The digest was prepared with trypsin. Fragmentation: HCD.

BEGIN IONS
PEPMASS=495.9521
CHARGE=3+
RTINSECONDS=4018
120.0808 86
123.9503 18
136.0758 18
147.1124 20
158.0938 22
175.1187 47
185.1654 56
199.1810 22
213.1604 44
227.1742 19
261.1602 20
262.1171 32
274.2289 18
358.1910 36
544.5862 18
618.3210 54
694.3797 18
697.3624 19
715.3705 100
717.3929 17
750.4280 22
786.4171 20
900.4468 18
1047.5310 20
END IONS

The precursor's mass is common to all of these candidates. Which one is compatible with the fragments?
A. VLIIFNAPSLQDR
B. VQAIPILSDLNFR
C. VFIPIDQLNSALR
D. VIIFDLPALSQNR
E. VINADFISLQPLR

VLIIFNAPSLQDR, listed as A. The b and y ion matches total 8 for A, 1 for B, 1 for C, 2 for D and 2 for E.

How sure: 0.99
Marked peaks:
  175.1187 y1
  618.3210 y5
  715.3705 y6
  358.1910 y6++
  786.4171 y7
  900.4468 y8
  1047.5310 y9
  213.1604 b2
  158.0938 y1-NH3
  697.3624 y6-H2O
  185.1654 a2
  199.1810 internal-LI-CO
  227.1742 internal-LI
  261.1602 internal-IF
  262.1171 internal-FN
  120.0808 imm. F